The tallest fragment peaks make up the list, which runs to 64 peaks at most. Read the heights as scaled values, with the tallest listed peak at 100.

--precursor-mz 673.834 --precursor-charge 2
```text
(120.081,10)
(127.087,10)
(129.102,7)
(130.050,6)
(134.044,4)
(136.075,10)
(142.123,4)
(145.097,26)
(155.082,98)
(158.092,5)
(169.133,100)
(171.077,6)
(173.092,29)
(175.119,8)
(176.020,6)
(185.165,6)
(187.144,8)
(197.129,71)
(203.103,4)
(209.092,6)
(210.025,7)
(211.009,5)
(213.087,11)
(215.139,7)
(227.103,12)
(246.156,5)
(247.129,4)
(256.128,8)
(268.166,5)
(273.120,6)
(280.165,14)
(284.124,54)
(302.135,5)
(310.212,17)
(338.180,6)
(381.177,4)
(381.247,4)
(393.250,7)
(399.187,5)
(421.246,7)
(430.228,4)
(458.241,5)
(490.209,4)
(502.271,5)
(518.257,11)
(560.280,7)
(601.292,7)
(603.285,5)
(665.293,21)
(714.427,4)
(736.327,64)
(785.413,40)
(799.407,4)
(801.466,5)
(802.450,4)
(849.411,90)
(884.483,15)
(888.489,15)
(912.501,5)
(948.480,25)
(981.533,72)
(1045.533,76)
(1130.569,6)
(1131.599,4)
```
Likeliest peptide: ATEPVLAM[Oxidation]RDLD
Estimated probability: 0.99
Modifications: oxidation on M8 | Calculated monoisotopic mass: 1345.6548 Da | Matched intensity: 78% | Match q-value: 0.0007 | Measured neutral mass: 1345.653 Da | Residues whose order the peaks leave open: A1-T2, R9-D10
Assignments: 169.133 int PV-CO, 155.082 b2-H2O, 849.411 y7, 1045.533 y9, 981.533 y9-CH4SO, 197.129 int PV, 736.327 y6, 284.124 b3-H2O, 785.413 y7-CH4SO, 173.092 b2, 145.097 a2, 948.480 y8, 665.293 y5, 310.212 int PVL, 884.483 y8-CH4SO, 227.103 int EP, 518.257 y4, 601.292 y5-CH4SO, 209.092 int EP-H2O, 302.135 b3, 399.187 b4, 381.177 b4-H2O, 381.247 int PVLA, 134.044 y1, 247.129 y2, 490.209 int AM[Oxidation]RD

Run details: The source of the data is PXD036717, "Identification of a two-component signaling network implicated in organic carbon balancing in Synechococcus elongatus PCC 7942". Sample source (organism): Synechococcus elongatus PCC 7942 = FACHB-805. Experimental condition: strain: PCC 7942; material: cells; genotype: sucrose export strain (CscB-SPS); extract: streptavidin-enriched biotinylated proteins; comparison: ManS-APEX2 bait versus parent strain without fusion. Enzyme used for proteolysis: trypsin. Recorded on Q Exactive. Fragment m/z values are singly charged equivalents where a charge could be assigned, and as recorded otherwise.